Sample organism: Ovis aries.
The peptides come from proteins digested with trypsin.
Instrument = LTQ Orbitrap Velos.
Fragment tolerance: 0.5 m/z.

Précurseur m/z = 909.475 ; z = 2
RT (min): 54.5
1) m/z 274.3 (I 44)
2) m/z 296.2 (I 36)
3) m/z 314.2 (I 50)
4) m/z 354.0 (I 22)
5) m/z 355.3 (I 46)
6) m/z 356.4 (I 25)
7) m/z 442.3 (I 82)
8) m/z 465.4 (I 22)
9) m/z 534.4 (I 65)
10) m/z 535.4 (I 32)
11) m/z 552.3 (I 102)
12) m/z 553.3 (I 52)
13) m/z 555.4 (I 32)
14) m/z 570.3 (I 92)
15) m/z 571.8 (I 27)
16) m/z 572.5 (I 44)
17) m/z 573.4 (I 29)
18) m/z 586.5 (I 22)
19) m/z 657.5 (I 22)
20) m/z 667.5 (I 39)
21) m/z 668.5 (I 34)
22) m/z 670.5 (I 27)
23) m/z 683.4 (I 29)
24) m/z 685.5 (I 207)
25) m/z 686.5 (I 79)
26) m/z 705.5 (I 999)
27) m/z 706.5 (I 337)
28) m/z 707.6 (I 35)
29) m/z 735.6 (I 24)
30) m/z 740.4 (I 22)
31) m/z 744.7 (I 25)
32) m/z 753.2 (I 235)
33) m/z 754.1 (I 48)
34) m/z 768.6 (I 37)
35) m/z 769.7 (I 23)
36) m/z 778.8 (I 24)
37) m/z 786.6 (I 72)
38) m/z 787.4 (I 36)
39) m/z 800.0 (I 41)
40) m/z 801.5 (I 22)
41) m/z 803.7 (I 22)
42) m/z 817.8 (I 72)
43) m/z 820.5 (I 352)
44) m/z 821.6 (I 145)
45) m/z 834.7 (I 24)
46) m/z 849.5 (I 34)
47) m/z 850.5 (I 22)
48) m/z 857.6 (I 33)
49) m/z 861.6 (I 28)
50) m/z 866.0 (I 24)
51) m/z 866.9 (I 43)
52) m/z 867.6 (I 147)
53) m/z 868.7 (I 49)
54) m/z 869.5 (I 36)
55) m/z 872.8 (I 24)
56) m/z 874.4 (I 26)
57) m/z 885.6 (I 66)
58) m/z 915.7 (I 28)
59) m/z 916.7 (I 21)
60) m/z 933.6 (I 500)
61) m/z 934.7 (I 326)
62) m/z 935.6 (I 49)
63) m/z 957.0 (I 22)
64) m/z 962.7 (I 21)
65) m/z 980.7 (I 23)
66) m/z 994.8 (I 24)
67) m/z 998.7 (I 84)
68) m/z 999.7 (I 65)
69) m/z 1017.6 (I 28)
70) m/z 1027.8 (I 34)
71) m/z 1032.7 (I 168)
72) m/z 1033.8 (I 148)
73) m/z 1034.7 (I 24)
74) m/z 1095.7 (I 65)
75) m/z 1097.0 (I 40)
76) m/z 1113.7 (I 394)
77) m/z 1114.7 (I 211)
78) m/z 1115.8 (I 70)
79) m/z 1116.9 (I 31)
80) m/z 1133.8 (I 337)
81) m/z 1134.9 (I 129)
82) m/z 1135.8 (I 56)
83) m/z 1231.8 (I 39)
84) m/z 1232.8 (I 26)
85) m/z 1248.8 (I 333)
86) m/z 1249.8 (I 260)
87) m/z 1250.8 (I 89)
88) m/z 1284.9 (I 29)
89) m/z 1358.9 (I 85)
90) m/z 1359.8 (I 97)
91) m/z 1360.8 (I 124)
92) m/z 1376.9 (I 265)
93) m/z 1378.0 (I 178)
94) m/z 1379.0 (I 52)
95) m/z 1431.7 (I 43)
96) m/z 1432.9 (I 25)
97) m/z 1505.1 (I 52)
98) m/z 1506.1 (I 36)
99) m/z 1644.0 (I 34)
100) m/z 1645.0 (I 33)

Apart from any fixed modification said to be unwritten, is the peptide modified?
None to report.

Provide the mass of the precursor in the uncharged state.
Neutral mass = 2 × (m/z − 1.00728) = 1816.935 Da.

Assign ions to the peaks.
274.3 y2, 534.4 y4, 705.5 y6, 820.5 y7, 933.6 y8, 1032.7 y9, 1133.8 y10, 1248.8 y11, 1376.9 y12, 1505.1 y13, 753.2 y13²⁺, 314.2 b3, 442.3 b4, 570.3 b5, 685.5 b6, 786.6 b7, 885.6 b8, 998.7 b9, 1113.7 b10, 1431.7 b13, 1644.0 b15, 915.7 y8-H2O, 1231.8 y11-NH3, 1359.8 y12-NH3, 296.2 b3-H2O, 552.3 b5-H2O, 667.5 b6-H2O, 768.6 b7-H2O, 867.6 b8-H2O, 1095.7 b10-H2O, 657.5 a6, 686.5 b6 iso1, 706.5 y6 iso1, 769.7 b7-H2O iso1, 787.4 b7 iso1, 821.6 y7 iso1, 868.7 b8-H2O iso1, 934.7 y8 iso1, 999.7 b9 iso1, 1114.7 b10 iso1, 1134.9 y10 iso1, 1232.8 y11-NH3 iso1, 1249.8 y11 iso1, 1378.0 y12 iso1, 1506.1 y13 iso1, 1645.0 b15 iso1

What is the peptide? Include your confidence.
SPEKQDTVLDGNFIVR (prob. 0.99)

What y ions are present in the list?
y2, y4, y6, y7, y8, y9, y10, y11, y12 and y13.

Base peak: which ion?
Ion y6 is the peak at m/z 705.5: the last 6 residues (GNFIVR), charge 1+.

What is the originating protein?
Inter-alpha-trypsin inhibitor heavy chain H4 (JEQ12_008387, A0A835ZW72), residues 226 to 241; the same sequence is also encoded elsewhere (other genes: 1).

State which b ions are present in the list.
b3, b4, b5, b6, b7, b8, b9, b10, b13 and b15.